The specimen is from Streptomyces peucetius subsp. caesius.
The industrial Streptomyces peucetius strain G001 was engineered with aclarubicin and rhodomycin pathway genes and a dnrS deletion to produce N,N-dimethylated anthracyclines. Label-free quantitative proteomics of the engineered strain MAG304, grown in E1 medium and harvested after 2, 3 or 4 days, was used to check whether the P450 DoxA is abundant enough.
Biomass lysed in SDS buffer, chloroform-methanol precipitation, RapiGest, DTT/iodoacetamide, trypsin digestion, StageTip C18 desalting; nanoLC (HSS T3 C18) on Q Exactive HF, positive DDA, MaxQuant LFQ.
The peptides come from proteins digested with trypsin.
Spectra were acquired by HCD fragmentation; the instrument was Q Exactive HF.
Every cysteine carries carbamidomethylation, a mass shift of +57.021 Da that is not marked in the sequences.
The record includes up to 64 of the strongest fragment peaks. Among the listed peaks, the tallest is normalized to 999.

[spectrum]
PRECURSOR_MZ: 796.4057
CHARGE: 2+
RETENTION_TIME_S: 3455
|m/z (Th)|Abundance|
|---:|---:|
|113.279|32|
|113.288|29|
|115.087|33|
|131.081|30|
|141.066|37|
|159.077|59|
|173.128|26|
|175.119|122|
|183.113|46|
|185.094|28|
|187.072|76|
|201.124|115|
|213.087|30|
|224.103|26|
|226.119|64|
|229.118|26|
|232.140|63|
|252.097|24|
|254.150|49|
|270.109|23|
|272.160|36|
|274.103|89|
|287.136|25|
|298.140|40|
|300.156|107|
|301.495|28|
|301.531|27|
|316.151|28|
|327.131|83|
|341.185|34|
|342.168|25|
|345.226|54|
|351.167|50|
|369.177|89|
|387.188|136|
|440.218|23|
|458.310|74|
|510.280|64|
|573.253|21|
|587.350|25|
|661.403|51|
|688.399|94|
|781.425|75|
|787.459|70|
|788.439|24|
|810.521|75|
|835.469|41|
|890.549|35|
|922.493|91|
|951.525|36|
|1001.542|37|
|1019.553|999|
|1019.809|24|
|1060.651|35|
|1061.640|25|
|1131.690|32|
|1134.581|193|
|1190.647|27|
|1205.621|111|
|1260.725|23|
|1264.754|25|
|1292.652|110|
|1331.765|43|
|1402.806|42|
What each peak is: 175.119 = y1; 232.140 = y2; 345.226 = y3; 458.310 = y4; 587.350 = y5; 688.399 = y6; 835.469 = y7; 922.493 = y8; 1019.553 = y9; 510.280 = y9^2+; 1134.581 = y10; 1205.621 = y11; 1292.652 = y12; 187.072 = b2; 300.156 = b3; 387.188 = b4; 573.253 = b6; 1001.542 = y9-H2O; 369.177 = b4-H2O; 440.218 = b5-H2O; 159.077 = a2; 272.160 = a3; 173.128 = int(LS-CO); 183.113 = int(LS-H2O); 185.094 = int(PS); 201.124 = int(LS); 213.087 = int(DP); 229.118 = int(DL); 274.103 = int(SAD); 298.140 = int(DLS-H2O); 316.151 = int(DLS)
Likeliest peptide: ADLSADPSFTELLGR, 99%
Modifications: none | Matched intensity: 71% | Observed mass: 1590.797 Da | Residues whose order the peaks leave open: A1-D2
Another precursor seems to contribute: RGLPLEDVAPAALLR, 2+, precursor 795.97. Ions: 781.425 = b7; 810.521 = y8; 951.525 = b9; 1190.647 = b12